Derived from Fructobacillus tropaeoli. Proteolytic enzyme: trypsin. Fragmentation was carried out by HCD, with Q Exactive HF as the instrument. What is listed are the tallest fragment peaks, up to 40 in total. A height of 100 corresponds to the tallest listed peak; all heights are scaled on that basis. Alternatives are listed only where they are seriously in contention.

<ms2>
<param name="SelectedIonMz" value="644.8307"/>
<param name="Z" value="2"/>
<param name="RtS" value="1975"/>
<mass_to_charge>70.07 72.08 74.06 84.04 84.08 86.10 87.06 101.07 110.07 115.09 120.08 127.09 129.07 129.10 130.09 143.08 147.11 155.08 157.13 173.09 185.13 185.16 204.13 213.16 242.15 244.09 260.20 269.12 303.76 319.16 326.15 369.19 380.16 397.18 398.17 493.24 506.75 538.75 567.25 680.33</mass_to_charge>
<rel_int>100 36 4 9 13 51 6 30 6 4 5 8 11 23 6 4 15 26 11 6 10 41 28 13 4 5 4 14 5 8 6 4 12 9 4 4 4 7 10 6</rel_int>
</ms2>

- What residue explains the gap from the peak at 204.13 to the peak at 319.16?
  The spacing comes out at 115.03. That corresponds to asparagine (N) with deamidation, residue mass 115.03.

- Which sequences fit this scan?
  LVPGNGAITM(ox)N(deam)GK
ID confidence: 99%

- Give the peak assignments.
  70.07 [imm(P)], 86.10 [imm(L/I)], 185.16 [a2], 72.08 [imm(V)], 101.07 [internal-GA-CO], 204.13 [y2], 155.08 [internal-PG], 129.10 [y1-H2O], 147.11 [y1], 269.12 [internal-PGN], 213.16 [b2], 84.08 [imm(K-NH3)], 129.07 [internal-GA], 157.13 [internal-AI-CO], 185.13 [internal-AI], 567.25 [y5], 397.18 [internal-PGNGA], 127.09 [internal-PG-CO], 319.16 [y3], 538.75 [y11++], 130.09 [y1-NH3], 326.15 [internal-PGNG], 87.06 [imm(N)], 680.33 [y6], 74.06 [imm(T)], 242.15 [internal-GAI], 506.75 [y11-CH4SO++]

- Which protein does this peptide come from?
  Small ribosomal subunit protein uS9 (rpsI, A0A3F3HGJ4), residues 22 to 34.

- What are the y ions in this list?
  y1, y2, y3, y5, y6 and y11.

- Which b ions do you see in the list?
  b2.

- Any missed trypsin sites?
  Count: 0.